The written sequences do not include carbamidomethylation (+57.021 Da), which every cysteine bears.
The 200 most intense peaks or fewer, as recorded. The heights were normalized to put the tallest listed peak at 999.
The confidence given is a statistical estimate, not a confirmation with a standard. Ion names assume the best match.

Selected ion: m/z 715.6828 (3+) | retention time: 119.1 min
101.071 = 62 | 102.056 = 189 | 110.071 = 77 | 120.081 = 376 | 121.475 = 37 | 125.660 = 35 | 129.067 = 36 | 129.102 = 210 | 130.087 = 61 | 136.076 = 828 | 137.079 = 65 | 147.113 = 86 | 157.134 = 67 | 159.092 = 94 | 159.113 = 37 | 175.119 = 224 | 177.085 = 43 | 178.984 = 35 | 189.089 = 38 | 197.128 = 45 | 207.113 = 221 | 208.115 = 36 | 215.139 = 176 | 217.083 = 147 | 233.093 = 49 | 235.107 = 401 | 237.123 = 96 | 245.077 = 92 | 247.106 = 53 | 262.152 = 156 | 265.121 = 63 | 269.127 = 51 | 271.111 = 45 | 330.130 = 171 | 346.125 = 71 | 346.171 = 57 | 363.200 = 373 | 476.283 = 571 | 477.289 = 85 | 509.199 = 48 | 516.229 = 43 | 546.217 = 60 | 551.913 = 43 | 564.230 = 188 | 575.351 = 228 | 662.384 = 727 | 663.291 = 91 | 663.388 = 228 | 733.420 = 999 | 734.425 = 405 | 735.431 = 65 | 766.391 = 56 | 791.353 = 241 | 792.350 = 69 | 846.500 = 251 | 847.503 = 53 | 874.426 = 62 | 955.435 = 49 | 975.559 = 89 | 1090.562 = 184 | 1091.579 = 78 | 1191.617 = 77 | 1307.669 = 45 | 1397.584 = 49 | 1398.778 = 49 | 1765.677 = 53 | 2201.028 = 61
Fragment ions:
175.119: y1+ +R
262.152: y2+ +S
363.200: y3+ +T
476.283: y4+ +L
575.351: y5+ +V
662.384: y6+ +S
733.420: y7+ +A
846.500: y8+ +I
975.559: y9+ +E
1090.562: y10+ +D
1191.617: y11+ +T
235.107: b2+ +YA
564.230: b5+ +VDD
663.291: b6+ +V
791.353: b7+ +Q
346.171: y3-NH3+
546.217: b5-H2O+
207.113: a2+
189.089: internal TS
197.128: internal LT-H2O
215.139: internal LT
217.083: internal TD
245.077: internal DE
330.130: internal VDD
346.125: internal TDE
101.071: imm(Q)
102.056: imm(E)
136.076: imm(Y)
137.079: imm(Y) iso1
208.115: a2+ iso1
477.289: y4+ iso1
663.388: y6+ iso1
734.425: y7+ iso1
735.431: y7+ iso2
792.350: b7+ iso1
847.503: y8+ iso1
Call: YAVDDVQYTDEIASVLTSR
Certainty: 99%
Formula: C93H145N23O35 | Intensity explained: 78% | Bond coverage: 15 of 18 | Taxon: Mus musculus | Stretches of unproven order: Y1-A2, V3-D5

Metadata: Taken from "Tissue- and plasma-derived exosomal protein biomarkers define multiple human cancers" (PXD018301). The study's record names Homo sapiens and Mus musculus. Protease for the digest: trypsin. Fragmentation by HCD.